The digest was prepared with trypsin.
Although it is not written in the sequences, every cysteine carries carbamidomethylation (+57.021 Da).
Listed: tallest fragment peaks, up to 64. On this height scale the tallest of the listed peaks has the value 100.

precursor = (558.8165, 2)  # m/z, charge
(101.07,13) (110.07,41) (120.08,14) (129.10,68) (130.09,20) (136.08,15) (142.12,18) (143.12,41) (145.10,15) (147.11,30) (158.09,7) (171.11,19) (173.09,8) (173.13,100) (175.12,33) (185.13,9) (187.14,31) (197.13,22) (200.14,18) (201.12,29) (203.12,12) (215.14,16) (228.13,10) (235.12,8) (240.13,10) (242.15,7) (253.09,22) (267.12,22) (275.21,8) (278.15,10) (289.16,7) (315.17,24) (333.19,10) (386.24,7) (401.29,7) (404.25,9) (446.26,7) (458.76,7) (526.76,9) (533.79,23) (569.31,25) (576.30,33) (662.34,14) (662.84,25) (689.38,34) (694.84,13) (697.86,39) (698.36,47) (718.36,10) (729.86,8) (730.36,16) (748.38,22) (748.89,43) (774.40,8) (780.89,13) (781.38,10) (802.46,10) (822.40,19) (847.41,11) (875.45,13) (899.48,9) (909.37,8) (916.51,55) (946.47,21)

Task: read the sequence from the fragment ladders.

Precursor m/z 558.8165 at 2+ works out to 1115.618 Da neutral mass.

y series, reading in from the C-terminus, initial value water plus a proton (19.018):
y1 147.11: +128.09 = K
y2 275.21: +128.10 = K
y3 404.25: +129.04 = E
y5 576.30: +172.05 = perhaps D + G (order unknown)
y6 689.38: +113.08 = L/I
y7 802.46: +113.08 = L/I
y8 916.51: +114.05 = N
From the last y ion up to MH+: 200.12 = perhaps L/I + S, or T + V (order unknown)

b series, N-terminal end first, starting from the mass of a proton (1.007):
b2 201.12: +200.11 = perhaps L/I + S, or T + V (order unknown)
b3 315.17: +114.05 = N

Combined: <gap 200.11>NLL<gap 172.05>EKK. These steps give only the mass of each gap. L is written for L/I.

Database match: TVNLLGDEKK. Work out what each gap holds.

TV accounts for the 200.11 gap (calc. 200.116).
GD accounts for the 172.05 gap (calc. 172.048).
Peptide mass: 1115.619 Da (calculated).

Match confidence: 99%
Peak labels: 129.10 y1-H2O, 130.09 y1-NH3, 147.11 y1, 173.13 a2, 201.12 b2, 275.21 y2, 315.17 b3, 386.24 y3-H2O, 404.25 y3, 458.76 y8++, 576.30 y5, 689.38 y6, 802.46 y7, 899.48 y8-NH3, 916.51 y8